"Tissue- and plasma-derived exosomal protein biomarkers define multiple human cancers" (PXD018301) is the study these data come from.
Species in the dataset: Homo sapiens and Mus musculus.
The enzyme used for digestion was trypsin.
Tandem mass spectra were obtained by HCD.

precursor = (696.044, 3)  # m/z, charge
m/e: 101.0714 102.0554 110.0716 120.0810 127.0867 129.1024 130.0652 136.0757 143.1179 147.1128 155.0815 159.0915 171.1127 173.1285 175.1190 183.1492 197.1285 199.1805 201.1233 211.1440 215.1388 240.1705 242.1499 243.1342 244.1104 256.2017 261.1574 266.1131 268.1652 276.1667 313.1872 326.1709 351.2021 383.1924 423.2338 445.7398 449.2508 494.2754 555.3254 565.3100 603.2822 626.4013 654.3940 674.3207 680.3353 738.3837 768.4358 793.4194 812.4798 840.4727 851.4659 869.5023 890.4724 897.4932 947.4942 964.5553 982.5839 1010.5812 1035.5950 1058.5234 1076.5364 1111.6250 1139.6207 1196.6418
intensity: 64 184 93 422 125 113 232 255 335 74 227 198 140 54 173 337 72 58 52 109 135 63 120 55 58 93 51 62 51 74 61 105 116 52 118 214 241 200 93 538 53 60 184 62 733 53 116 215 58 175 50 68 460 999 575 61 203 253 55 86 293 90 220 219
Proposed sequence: [Carbamidomethyl]-LIRDVWGIEGPIDAAFTR - moderate, 80% / LIRD[Carbamidomethyl]VWGIEGPIDAAFTR - very weak, 5%
Positional isomers that this scan does not fully resolve.
Taxon: Homo sapiens | Neutral mass: 2085.110 Da
Peak identities (first sequence):
ion	m/z
immonium E	102.0554
immonium F	120.0810
int(GP-CO)	127.0867
a1	143.1179
int(GP)	155.0815
immonium W	159.0915
b1	171.1127
y1	175.1190
int(PI-CO)	183.1492
int(PI)	211.1440
int(IE-CO)	215.1388
int(IE)	243.1342
int(WG)	244.1104
a2	256.2017
int(GPI)	268.1652
y2	276.1667
int(PID)	326.1709
int(GPID)	383.1924
y3	423.2338
y8++	445.7398
b7++	449.2508
y4	494.2754
b4	555.3254
y5	565.3100
a5	626.4013
b5	654.3940
y6	680.3353
y7	793.4194
a6	812.4798
b6	840.4727
a7	869.5023
y8	890.4724
b7	897.4932
y9	947.4942
a8	982.5839
b8	1010.5812
y10-H2O	1058.5234
y10	1076.5364
a9	1111.6250
b9	1139.6207
b10	1196.6418